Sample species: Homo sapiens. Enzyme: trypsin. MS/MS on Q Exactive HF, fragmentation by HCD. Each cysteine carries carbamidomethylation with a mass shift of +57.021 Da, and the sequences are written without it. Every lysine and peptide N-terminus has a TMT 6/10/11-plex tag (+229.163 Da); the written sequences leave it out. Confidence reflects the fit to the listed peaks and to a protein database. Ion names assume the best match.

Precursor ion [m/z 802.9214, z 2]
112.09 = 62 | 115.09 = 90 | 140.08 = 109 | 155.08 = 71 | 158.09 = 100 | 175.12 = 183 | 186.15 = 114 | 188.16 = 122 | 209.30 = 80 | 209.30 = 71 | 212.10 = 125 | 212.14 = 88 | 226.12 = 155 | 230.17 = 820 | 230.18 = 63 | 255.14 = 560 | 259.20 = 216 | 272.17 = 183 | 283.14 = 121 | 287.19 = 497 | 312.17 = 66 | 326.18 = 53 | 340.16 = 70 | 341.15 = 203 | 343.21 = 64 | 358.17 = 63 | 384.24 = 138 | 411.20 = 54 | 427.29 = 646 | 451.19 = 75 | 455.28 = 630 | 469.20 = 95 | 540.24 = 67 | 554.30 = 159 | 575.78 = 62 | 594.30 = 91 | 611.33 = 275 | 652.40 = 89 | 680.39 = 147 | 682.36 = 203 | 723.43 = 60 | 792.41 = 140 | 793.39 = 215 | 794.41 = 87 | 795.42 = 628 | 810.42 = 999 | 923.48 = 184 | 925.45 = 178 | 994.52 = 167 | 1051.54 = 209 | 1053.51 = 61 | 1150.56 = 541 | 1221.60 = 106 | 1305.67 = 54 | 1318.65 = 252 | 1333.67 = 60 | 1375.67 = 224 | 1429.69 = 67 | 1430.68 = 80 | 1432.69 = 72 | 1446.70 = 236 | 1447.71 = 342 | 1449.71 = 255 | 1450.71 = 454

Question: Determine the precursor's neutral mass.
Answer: 1603.828 Da [(m/z − 1.00728) × 2].

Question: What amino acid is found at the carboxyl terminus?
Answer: That is arginine (R).

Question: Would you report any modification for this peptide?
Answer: Nope.

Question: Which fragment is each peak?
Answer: y1 = 175.12, y2 = 272.17, y3 = 343.21, y6 = 554.30, y7 = 611.33, y8 = 682.36, y9 = 810.42, y10 = 925.45, y11 = 1053.51, y12 = 1150.56, y12(2+) = 575.78, y13 = 1221.60, y14 = 1318.65, b1 = 287.19, b2 = 384.24, b3 = 455.28, b5 = 680.39, b6 = 795.42, b7 = 923.48, b8 = 994.52, b9 = 1051.54, b13 = 1333.67, y1-NH3 = 158.09, y2-NH3 = 255.14, y3-NH3 = 326.18, y7-NH3 = 594.30, y9-NH3 = 793.39, a1 = 259.20, a3 = 427.29, a5 = 652.40, a13 = 1305.67, prec-NH3(2+) = 794.41, int GP = 155.08, int GPG = 212.10, int PQ = 226.12, int AGPG = 283.14, int PQD = 341.15, int PQDQ = 469.20, int PQDQA = 540.24, R-NH3 immonium = 112.09, cleaved tag = 230.17

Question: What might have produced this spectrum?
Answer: GPAPQDQAGPGGAPR
Match confidence: firm, 99%